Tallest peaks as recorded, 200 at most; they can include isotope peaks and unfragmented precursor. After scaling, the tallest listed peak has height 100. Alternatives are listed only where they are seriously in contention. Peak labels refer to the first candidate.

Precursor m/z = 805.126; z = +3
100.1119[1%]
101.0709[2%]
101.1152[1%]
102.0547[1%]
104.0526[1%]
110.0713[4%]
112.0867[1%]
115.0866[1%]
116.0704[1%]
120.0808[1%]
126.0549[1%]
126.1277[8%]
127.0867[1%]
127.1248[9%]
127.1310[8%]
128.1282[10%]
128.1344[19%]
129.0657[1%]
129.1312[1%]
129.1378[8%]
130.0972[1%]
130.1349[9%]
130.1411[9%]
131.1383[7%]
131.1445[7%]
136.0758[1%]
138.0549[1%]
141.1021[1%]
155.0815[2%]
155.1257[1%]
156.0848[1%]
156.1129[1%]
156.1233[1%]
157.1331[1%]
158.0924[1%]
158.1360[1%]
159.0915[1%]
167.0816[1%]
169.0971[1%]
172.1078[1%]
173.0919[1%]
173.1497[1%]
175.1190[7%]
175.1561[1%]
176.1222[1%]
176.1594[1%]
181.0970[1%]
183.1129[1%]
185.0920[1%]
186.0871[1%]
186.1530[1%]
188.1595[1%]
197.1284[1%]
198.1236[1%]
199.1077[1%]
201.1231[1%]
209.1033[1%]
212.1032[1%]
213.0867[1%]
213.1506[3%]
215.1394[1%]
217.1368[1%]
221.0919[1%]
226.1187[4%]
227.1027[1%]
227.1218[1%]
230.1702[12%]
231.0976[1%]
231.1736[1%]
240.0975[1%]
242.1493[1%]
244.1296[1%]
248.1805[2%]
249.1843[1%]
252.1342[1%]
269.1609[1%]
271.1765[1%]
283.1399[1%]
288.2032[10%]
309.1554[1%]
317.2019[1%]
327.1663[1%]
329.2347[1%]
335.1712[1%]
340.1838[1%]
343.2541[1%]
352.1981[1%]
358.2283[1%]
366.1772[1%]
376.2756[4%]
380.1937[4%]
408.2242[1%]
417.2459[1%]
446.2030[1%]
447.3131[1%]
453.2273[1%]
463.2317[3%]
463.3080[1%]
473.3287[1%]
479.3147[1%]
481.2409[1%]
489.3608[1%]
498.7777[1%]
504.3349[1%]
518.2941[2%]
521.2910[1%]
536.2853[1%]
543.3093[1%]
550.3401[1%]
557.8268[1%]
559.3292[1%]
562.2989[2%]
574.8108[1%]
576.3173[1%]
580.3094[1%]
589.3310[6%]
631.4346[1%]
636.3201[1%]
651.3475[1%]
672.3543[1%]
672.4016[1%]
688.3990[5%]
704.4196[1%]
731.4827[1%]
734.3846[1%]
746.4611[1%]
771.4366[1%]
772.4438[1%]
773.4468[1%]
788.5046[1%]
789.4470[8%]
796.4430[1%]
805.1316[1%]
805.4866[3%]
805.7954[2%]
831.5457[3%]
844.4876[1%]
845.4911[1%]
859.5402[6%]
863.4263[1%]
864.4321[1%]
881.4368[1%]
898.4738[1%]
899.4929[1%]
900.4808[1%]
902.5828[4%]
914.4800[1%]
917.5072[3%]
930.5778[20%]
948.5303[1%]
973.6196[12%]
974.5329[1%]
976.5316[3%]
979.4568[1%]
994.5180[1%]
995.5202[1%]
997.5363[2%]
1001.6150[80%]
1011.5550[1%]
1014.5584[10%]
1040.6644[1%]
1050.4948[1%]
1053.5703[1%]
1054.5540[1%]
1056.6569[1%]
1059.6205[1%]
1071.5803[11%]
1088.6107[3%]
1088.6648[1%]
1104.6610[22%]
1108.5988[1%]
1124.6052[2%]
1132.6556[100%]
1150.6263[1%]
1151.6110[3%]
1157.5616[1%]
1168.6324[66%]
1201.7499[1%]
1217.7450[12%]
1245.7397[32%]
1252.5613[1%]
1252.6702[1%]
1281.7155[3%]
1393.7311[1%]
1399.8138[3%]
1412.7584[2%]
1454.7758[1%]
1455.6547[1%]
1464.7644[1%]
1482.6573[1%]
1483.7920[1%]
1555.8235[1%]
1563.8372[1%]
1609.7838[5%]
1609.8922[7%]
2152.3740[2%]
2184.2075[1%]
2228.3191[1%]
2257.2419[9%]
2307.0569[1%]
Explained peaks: imm(Q) at 101.0709, imm(E) at 102.0547, imm(M) at 104.0526, imm(R-17) at 112.0867, reporter ion at 126.1277, int(PG-28) at 127.0867, reporter ion at 127.1248, reporter ion at 127.1310, reporter ion at 128.1282, reporter ion at 128.1344, int(GA) at 129.0657, reporter ion at 129.1312, reporter ion at 129.1378, reporter ion at 130.1349, reporter ion at 130.1411, reporter ion at 131.1383, reporter ion at 131.1445, int(PG) at 155.0815, int(PG) isotope at 156.0848, y1-17 at 158.0924, int(AT) at 173.0919, y1 at 175.1190, y1 isotope at 176.1222, int(TV-18) at 183.1129, int(PQ-28) at 198.1236, int(TV) at 201.1231, int(TE-18) at 213.0867, int(PQ) at 226.1187, int(PQ) isotope at 227.1218, whole tag at 230.1702, int(TE) at 231.0976, whole tag isotope at 231.1736, int(PGP) at 252.1342, y2-17 at 271.1765, int(GPQ) at 283.1399, y2 at 288.2032, int(PQT-18) at 309.1554, b1 at 317.2019, int(PQT) at 327.1663, int(PGPQ) at 380.1937, y3 at 417.2459, int(PGPQT) at 481.2409, y9-18^2+ at 498.7777, y4 at 518.2941, b8-18^2+ at 557.8268, int(PGPQTV) at 580.3094, y5 at 589.3310, y6 at 688.3990, b3 at 731.4827, y7-18 at 771.4366, y7-18 isotope at 772.4438, b4 at 788.5046, y7 at 789.4470, precursor^3+ at 805.1316, a5 at 831.5457, b5 at 859.5402, y8-18 at 899.4929, y8-17 at 900.4808, a6 at 902.5828, y8 at 917.5072, b6 at 930.5778, a7 at 973.6196, y9-17 at 997.5363, b7 at 1001.6150, y9 at 1014.5584, y10-18 at 1053.5703, y10-17 at 1054.5540, y10 at 1071.5803, a8 at 1104.6610, b8 at 1132.6556, y11-18 at 1150.6263, y11-17 at 1151.6110, y11 at 1168.6324, a9 at 1217.7450, b9 at 1245.7397, y12 at 1281.7155, b11 at 1399.8138, y13 at 1412.7584, y14 at 1483.7920
Best hit: [TMT6plex]-SGK[TMT6plex]GAAAMIPGPQTVATEIR - 99%
Theoretical neutral mass: 2412.3565 Da; Intensity explained: 84%; Backbone bonds with an ion: 18 of 19; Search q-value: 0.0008; From protein: Band 4.1-like protein 1 (EPB41L1, Q9H4G0); Organism: Homo sapiens; Neutral mass: 2412.356 Da; Residues the ladder does not order: G2-K3

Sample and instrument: The sample was prepared from Homo sapiens. Experimental condition: material: esophageal biopsy; multiplexed: Barrett's esophagus, paired adjacent normal and non-Barrett's control biopsies. Peptides were produced with trypsin as the protease. The experiment used Q Exactive HF-X as its mass spectrometer. These are deconvoluted peaks, so an ion of higher charge, the precursor included, can appear at its 1+ m/z.